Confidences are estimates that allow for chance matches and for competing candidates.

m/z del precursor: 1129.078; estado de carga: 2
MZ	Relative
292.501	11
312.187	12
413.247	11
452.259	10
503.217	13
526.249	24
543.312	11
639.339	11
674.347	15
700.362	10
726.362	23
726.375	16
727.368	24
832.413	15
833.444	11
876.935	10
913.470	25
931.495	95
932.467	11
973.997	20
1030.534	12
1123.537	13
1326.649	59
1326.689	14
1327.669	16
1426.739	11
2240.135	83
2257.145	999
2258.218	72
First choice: TPITGTFNVPADAFVSLTDYK, probability 0.90
Mods: none; Formula: C104H157N23O33; Theoretical neutral mass: 2256.1314 Da; Share of listed intensity explained: 18%; Bond coverage: 7 of 20; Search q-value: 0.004; Source protein: T9SS C-terminal target domain-containing protein (D1632_17425, A0A3M7L956); Species: Chryseobacterium nematophagum; Neutral mass: 2256.141 Da; Cleavage: one end was not made by the enzyme; Order not fixed by the main ion series: T1-I3, G5-N8, P10-V15, T18-K21
Annotation:
  931.495 b(9)+
  1326.649 y(12)+
  913.470 b(9)-H2O+
  526.249 y(4)+
  726.362 y(6)+
  832.413 b(8)+
  312.187 b(3)+
  639.339 y(5)+
  413.247 b(4)+
  452.259 b(5)-H2O+
  700.362 b(7)-H2O+

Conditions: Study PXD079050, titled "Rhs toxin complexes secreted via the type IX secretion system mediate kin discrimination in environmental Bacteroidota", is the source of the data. Species sampled: Chryseobacterium nematophagum. Conditions of this sample: material: culture supernatant (secreted proteins); genotype: wild type; time: overnight culture; extract: TCA precipitation. The digestion used trypsin. These spectra were measured on timsTOF HT.